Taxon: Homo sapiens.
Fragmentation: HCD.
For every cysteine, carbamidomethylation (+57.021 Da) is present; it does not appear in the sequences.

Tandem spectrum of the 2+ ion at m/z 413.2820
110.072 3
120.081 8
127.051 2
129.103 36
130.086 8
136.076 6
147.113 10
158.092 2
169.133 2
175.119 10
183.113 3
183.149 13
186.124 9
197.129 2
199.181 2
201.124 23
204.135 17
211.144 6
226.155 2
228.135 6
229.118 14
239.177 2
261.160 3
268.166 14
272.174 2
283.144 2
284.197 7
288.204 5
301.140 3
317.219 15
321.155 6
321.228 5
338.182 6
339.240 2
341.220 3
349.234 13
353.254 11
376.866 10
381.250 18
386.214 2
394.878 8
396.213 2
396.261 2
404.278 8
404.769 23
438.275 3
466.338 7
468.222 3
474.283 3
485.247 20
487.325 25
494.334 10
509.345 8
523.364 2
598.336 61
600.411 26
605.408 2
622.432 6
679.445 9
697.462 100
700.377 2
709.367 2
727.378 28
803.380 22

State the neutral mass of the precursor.
Taking the proton mass 1.00728 off the m/z and then multiplying by 2 gives 824.549 Da.

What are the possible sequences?
#1 KPLGLLGK (prob. 0.99)

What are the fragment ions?
697.462 y7, 129.103 y1-18, 600.411 y6, 487.325 y5, 404.769 precursor-17^2+, 381.250 internal PLGL, 204.135 y2, 317.219 y3, 268.166 internal PLG, 349.234 y7^2+, 183.149 internal PL-28, 147.113 y1, 494.334 internal PLGLL, 679.445 b7, 186.124 y2-18, 404.278 precursor-18^2+, 509.345 b5, 130.086 y1-17, 284.197 internal LGL, 622.432 b6, 211.144 internal PL, 321.228 b3-18, 341.220 internal GLLG, 396.261 b4, 226.155 b2, 605.408 b6-17, 339.240 b3

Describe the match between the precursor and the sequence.
Taking 413.2815 as the calculated m/z, the error equals +1.3 ppm.